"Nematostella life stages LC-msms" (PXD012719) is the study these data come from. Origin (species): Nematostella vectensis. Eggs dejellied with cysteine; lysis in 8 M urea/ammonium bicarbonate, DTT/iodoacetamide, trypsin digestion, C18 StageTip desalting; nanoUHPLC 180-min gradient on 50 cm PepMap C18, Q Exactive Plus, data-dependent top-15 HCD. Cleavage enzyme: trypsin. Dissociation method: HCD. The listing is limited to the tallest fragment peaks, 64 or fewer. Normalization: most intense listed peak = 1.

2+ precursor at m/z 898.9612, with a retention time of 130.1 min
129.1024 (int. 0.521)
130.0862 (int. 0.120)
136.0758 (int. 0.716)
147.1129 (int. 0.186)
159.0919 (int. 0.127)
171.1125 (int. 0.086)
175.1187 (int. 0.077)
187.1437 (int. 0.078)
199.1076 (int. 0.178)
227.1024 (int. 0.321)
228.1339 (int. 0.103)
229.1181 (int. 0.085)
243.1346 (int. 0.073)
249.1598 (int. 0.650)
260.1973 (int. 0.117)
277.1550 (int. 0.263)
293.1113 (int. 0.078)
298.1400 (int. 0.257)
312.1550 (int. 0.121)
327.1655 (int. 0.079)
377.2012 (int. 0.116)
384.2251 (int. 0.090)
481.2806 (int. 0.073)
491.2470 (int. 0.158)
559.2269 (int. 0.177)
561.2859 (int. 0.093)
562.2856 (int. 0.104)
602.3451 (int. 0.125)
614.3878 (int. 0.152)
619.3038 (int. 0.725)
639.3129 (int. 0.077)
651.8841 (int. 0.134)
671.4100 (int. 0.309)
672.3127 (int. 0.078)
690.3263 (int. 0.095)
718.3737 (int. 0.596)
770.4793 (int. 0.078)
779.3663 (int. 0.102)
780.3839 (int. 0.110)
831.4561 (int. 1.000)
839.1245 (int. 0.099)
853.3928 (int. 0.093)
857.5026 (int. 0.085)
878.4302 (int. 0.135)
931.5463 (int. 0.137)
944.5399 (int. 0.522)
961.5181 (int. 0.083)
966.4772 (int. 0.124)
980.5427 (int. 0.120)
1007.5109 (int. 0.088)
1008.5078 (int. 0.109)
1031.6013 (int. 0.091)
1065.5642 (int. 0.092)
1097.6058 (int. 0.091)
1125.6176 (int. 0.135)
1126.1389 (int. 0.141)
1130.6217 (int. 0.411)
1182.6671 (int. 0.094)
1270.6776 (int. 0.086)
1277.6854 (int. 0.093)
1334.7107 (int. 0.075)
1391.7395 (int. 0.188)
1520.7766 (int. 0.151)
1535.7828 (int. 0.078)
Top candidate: LYEGGFWLIVGANTEK
Assignment confidence: high
Precursor error: -3.7 ppm | Explained intensity: 60% | Backbone bonds with an ion: 13 of 15 | Species: Nematostella vectensis | Order taken from the database: L1-Y2, T14-E15
Peak annotations: 129.1024 y1-H2O | 130.0862 y1-NH3 | 136.0758 Imm-Y | 147.1129 y1 | 159.0919 Imm-W | 228.1339 internal VGA | 249.1598 a2 | 277.1550 b2 | 293.1113 internal YE | 377.2012 y3 | 491.2470 y4 | 562.2856 y5 | 619.3038 y6 | 718.3737 y7 | 831.4561 y8 | 853.3928 b7 | 944.5399 y9 | 966.4772 b8 | 1130.6217 y10 | 1277.6854 y11 | 1334.7107 y12 | 1391.7395 y13 | 1520.7766 y14